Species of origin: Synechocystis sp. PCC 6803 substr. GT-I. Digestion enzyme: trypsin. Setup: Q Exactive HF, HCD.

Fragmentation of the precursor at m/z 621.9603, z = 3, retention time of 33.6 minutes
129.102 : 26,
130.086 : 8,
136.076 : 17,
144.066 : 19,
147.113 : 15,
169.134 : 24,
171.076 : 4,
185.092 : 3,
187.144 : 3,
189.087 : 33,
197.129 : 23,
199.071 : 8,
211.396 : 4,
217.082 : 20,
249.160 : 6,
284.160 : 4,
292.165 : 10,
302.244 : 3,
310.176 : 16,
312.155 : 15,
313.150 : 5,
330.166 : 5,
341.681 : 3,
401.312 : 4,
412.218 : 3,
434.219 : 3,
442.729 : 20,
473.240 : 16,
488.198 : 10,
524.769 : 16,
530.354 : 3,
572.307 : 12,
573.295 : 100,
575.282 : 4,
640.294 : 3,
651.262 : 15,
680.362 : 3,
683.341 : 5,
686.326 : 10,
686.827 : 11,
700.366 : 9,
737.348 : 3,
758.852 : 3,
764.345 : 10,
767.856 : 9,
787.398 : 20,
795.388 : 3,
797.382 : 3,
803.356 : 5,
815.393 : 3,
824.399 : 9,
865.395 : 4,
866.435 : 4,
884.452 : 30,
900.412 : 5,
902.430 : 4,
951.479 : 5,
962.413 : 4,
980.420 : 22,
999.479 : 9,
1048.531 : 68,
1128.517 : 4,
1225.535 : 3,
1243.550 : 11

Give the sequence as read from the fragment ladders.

Taking the precursor at m/z 621.9603 with its charge of 3+, we get a neutral mass of 1862.859 Da.

y ladder, read from the C-terminal end, beginning with water plus a proton (19.018):
y1 147.113: +128.095 = K
y2 310.176: +163.063 = Y
y3 473.240: +163.064 = Y
y4 572.307: +99.067 = V
y5 700.366: +128.059 = Q
y6 787.398: +87.032 = S
y7 884.452: +97.054 = P
y8 999.479: +115.027 = D
y9 1128.517: +129.038 = E
y10 1243.550: +115.033 = D
Spacing between the final y ion and MH+: 620.32 = a gap of unknown composition

For the b series, read from the N-terminus and start from a proton (1.007):
b2 217.082: +216.075 = a gap that could be D + T, or E + S
b3 330.166: +113.084 = L/I
b? 865.395: +535.229 = a gap of unknown composition
b? 980.420: +115.025 = D

Joining the ladders at b 330.166 and y 1243.550: 291.16 = a gap that could be K + Y

These steps get as far as {216.075}L{291.16}DEDPSQVYYK, leaving the gaps open. Each L may be isoleucine.

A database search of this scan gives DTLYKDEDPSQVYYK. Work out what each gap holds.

DT accounts for the 216.075 gap (calc. 216.075).
YK accounts for the 291.16 gap (calc. 291.158).
Peptide mass: 1862.857 Da (calculated).

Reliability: 0.99
Marked peaks: 129.102 (y1-H2O), 130.086 (y1-NH3), 136.076 (immonium Y), 147.113 (y1), 185.092 (internal PS), 189.087 (a2), 199.071 (b2-H2O), 217.082 (b2), 292.165 (y2-H2O), 310.176 (y2), 312.155 (b3-H2O), 313.150 (internal PSQ), 330.166 (b3), 412.218 (internal PSQV), 434.219 (y7-NH3²⁺), 442.729 (y7²⁺), 473.240 (y3), 488.198 (internal KDED), 572.307 (y4), 575.282 (internal PSQVY), 683.341 (y5-NH3), 686.326 (y11²⁺), 686.827 (y11²⁺ 13C), 700.366 (y5), 758.852 (y12-H2O²⁺), 767.856 (y12²⁺), 787.398 (y6), 815.393 (y13-H2O²⁺), 824.399 (y13²⁺), 865.395 (b7), 866.435 (y7-H2O), 884.452 (y7), 962.413 (b8-H2O), 980.420 (b8), 999.479 (y8), 1128.517 (y9), 1225.535 (y10-H2O), 1243.550 (y10)
Likely interfering peptide: VPPGVDEAAYVK/2 at m/z 622.83, with 197.129 (b2), 680.362 (y6), 795.388 (y7), 951.479 (y9), 1048.531 (y10)